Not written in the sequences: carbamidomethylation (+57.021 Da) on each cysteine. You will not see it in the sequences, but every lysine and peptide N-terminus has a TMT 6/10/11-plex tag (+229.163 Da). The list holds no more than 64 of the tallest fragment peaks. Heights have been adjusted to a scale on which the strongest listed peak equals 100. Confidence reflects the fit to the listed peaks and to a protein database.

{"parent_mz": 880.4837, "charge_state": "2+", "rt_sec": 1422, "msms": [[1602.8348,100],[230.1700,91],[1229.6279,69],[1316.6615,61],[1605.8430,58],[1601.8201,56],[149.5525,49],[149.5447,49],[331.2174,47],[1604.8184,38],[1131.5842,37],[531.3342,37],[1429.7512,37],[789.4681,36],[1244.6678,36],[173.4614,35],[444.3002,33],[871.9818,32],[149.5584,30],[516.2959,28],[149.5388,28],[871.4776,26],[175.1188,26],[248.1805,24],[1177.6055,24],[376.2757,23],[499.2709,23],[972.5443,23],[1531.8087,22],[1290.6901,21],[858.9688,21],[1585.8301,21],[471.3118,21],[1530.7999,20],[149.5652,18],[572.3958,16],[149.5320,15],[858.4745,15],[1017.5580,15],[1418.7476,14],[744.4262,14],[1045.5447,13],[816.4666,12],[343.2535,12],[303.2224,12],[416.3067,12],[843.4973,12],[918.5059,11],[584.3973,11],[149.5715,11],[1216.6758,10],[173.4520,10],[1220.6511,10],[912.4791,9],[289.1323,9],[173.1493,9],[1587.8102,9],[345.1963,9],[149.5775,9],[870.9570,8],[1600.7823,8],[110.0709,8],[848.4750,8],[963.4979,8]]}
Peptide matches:
* TISPSTSNNIPLMR (confidence 99%)
Modified residues: only the fixed ones
Calculated mass: 1758.9501 Da
Share of listed intensity explained: 40%
Neutral mass: 1758.953 Da
Order not shown by the fragments: P4-S5, S7-N9, P11-M13
Interpreted peaks:
175.1188 y1
230.1700 cleaved tag
289.1323 y2-NH3
303.2224 a1
331.2174 b1
416.3067 a2
444.3002 b2
499.2709 y4-NH3
516.2959 y4
531.3342 b3
816.4666 b6
871.4776 precursor-H2O²⁺
871.9818 precursor-H2O²⁺ iso1
1045.5447 y9
1131.5842 b9
1216.6758 a10
1229.6279 y11
1244.6678 b10
1316.6615 y12
1429.7512 y13

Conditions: The sample is from Homo sapiens. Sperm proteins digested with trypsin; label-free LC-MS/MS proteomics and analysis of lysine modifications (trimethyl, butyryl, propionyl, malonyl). The peptides come from proteins digested with trypsin. Acquisition details: instrument Orbitrap Fusion, fragmentation HCD.